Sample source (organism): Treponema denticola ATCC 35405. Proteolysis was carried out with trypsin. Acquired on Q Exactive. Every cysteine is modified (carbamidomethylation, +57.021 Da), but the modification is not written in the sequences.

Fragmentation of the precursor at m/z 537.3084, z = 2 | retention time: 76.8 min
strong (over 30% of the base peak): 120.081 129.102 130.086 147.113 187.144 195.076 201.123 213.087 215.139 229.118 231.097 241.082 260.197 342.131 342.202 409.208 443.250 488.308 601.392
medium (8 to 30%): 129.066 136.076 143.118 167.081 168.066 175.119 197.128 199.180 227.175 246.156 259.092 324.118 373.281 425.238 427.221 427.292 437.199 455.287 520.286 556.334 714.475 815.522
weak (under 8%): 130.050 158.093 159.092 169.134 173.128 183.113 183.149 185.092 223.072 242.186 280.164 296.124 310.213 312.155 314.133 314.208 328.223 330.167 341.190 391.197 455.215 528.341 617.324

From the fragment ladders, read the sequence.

A precursor at m/z 537.3084 with charge 2+ means a neutral mass of 1072.602 Da.

y series, read from the C-terminus, beginning at water plus a proton (19.018):
y1 147.113: +128.095 = K
y2 260.197: +113.084 = L/I
y3 373.281: +113.084 = L/I
y4 488.308: +115.027 = D
y5 601.392: +113.084 = L/I
y6 714.475: +113.083 = L/I
y7 815.522: +101.047 = T
Going from the last y ion to the whole peptide (MH+): 258.09 = maybe E + E

These singly charged ions give only part of the sequence: <gap 258.09>TLLDLLK. Mass does not tell L from I, so L stands for either.

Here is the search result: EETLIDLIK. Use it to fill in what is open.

258.09 = EE (calculated 258.085)
Its calculated mass is 1072.602 Da, and the precursor gives 1072.602.

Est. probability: 0.99
Annotated peaks: y1 at 147.113; y2 at 260.197; y3 at 373.281; y4 at 488.308; y5 at 601.392; y6 at 714.475; y7 at 815.522; b2 at 259.092; y1-H2O at 129.102; y1-NH3 at 130.086; y2-H2O at 242.186; b2-H2O at 241.082; b3-H2O at 342.131; b4-H2O at 455.215; a2 at 231.097; int. TLI-H2O at 310.213; int. TLI at 328.223; int. LID at 342.202; int. TLID at 443.250; int. LIDL at 455.287